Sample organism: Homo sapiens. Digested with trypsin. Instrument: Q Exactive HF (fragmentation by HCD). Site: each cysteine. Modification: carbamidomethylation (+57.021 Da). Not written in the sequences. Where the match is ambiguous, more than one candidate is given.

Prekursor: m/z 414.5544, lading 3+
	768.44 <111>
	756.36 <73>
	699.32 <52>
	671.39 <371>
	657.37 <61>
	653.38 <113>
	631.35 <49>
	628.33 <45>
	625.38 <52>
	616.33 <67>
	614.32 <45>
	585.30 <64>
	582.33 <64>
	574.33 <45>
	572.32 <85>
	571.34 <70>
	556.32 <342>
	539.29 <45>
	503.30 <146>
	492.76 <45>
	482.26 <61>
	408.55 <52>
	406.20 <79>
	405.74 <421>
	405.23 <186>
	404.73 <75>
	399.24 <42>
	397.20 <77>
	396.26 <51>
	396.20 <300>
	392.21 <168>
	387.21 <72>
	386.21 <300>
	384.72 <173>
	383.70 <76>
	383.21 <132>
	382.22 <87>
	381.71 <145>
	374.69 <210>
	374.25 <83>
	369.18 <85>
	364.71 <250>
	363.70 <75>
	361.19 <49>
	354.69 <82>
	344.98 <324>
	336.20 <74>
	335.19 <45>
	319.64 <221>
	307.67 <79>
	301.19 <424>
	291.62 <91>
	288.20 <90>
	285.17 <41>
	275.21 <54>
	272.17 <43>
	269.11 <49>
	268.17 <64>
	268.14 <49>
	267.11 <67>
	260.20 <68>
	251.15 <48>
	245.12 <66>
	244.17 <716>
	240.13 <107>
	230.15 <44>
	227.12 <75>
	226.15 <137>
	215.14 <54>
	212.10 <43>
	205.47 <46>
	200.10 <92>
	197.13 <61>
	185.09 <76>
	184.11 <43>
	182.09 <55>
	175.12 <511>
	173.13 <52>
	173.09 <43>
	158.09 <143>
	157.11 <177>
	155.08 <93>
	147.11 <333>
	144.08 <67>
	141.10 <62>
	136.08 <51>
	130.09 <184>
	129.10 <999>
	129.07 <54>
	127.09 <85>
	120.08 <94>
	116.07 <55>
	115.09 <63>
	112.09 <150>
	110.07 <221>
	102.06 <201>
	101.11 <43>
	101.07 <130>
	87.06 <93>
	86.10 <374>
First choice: [Gln->pyro-Glu]-QKELEQEAKR
Probability: 0.90
Chemical formula: C52H88N16O19
Precursor error: +0.2 ppm
Bonds covered: 7 of 9
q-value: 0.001
Observed mass: 1240.641 Da
Residues whose order the peaks leave open: Q1-K2, A8-K9
Assigned peaks: immonium L/I (86.10), immonium Q (101.07), immonium K (101.11), immonium E (102.06), immonium R-17 (112.09), y1-18 (157.11), y1-17 (158.09), y1 (175.12), b3(2+) (185.09), b2 (240.13), y5-17(2+) (307.67), b3 (369.18), y3 (374.25), prec-18(3+) (408.55), b4 (482.26), y8-18(2+) (492.76), y4 (503.30), y5-17 (614.32), y5 (631.35)